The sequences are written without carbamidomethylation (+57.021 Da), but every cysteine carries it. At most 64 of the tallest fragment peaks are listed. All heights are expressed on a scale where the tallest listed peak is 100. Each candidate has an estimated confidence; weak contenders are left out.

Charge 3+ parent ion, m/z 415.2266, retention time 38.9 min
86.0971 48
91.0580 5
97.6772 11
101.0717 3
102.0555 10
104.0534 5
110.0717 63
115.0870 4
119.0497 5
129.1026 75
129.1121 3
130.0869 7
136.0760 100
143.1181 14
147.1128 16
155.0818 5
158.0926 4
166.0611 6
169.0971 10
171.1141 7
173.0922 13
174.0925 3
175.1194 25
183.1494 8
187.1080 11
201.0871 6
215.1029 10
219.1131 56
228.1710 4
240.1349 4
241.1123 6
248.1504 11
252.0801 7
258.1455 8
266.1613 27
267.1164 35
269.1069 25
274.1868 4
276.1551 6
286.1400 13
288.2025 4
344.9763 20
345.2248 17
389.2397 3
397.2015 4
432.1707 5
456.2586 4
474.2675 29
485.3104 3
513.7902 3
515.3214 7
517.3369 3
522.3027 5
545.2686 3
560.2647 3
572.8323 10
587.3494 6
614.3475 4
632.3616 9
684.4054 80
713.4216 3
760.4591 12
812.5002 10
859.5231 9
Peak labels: y1 at 175.1194; y2 at 274.1868; y3 at 345.2248; y4 at 474.2675; y5 at 587.3494; y6 at 684.4054; y7 at 812.5002; b3 at 432.1707; b4 at 560.2647; y1-NH3 at 158.0926; y4-H2O at 456.2586; a2 at 267.1164; internal-AV-CO at 143.1181; internal-AV at 171.1141; internal-EA-CO at 173.0922; internal-EA at 201.0871; internal-MH-CO at 241.1123; internal-HK at 266.1613; internal-MH at 269.1069; internal-MHK at 397.2015; Imm-L/I at 86.0971; Imm-E at 102.0555; Imm-M at 104.0534; Imm-H at 110.0717; Imm-R at 129.1121; Imm-Y at 136.0760
Proposed sequence: YMHKPIEAVR (prob. 0.99)
Chemical formula: C56H90N16O14S; Explained intensity: 59%; Bonds covered: 7 of 9; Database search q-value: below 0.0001; Protein: G domain-containing protein (LtaPh_3527800, A0A640KT56); Position in protein: 27-36; Organism: Leishmania tarentolae; Measured neutral mass: 1242.658 Da; Order not fixed by the main ion series: Y1-H3
Likely interfering peptide: VDGIVKDKIEK/3 at m/z 415.25, with y1 at 147.1128; b2 at 215.1029; y2 at 276.1551; y3 at 389.2397; y4 at 517.3369; y5 at 632.3616; y6 at 760.4591; y7 at 859.5231

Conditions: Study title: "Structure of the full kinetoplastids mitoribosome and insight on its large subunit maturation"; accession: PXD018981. Species listed for the study: Leishmania tarentolae and Trypanosoma cruzi cruzi. The protease used was trypsin. The instrument in this experiment was Q Exactive; ions were fragmented by HCD.